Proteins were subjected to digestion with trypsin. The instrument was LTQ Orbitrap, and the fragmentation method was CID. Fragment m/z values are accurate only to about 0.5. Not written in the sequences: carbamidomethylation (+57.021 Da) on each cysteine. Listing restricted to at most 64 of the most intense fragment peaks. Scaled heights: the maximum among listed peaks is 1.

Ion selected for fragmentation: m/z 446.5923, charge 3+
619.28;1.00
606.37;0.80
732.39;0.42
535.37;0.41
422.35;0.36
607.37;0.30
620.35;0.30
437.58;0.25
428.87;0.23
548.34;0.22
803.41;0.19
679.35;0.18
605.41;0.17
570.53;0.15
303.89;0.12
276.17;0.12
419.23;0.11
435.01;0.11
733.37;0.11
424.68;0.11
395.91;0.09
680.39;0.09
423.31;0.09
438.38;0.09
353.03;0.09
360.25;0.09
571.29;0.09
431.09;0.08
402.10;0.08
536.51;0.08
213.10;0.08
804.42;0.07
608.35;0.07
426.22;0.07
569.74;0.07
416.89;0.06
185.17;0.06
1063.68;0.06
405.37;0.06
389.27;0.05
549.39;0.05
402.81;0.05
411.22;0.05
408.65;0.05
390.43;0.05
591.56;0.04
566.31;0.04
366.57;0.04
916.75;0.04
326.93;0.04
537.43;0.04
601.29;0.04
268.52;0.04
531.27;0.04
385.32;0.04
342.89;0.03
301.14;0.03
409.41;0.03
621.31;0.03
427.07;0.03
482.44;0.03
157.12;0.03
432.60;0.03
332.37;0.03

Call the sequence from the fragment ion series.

Neutral mass 1336.755 Da (precursor m/z 446.5923, 3+).

y series, C-terminal residue first, counted from water plus a proton (19.018):
y? 422.35: +403.33 = a gap of unknown composition
y? 535.37: +113.02 = L/I
y? 606.37: +71.00 = A
Delta (MH+ - last y): 731.39 = a gap of unknown composition

The b ions, taken from the N-terminus, build up from a proton (1.007):
b? 419.23: +418.22 = a gap of unknown composition
b? 548.34: +129.11 = E
b? 619.28: +70.94 = A
b? 732.39: +113.11 = L/I
b? 803.41: +71.02 = A
b? 1063.68: +260.27 = a gap (could be E + M, or F + L/I, or L/I + M(+15.99), or P + Y, in either order)
From the final b ion to the whole peptide (MH+ minus water): 256.07 = tentatively K/Q + K/Q

b 1063.68 plus y 422.35 differs from the neutral mass plus two protons by 147.26 = F

These singly charged ions give only part of the sequence: [418.22 Da]EALALF[256.07 Da]. Mass does not tell L from I, so L stands for either.

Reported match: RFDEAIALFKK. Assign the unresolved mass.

418.22 Da is RFD, whose residues add up to 418.196.
256.07 Da is KK, whose residues add up to 256.190.
Its calculated mass is 1336.750 Da, and the precursor gives 1336.755.

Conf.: confident, 99%
Identified fragments: 276.17 a2, 303.89 y5++, 360.25 y6++, 395.91 y7++, 402.10 b7++ or b3-NH3, 419.23 b3, 422.35 y3, 423.31 y3 M+1, 531.27 b4-NH3, 535.37 y4, 536.51 y4 M+1, 548.34 b4, 549.39 b4 M+1, 591.56 y10++, 601.29 b5-H2O, 606.37 y5, 607.37 y5 M+1, 619.28 b5, 620.35 b5 M+1, 732.39 b6, 733.37 b6 M+1, 803.41 b7, 804.42 b7 M+1, 1063.68 b9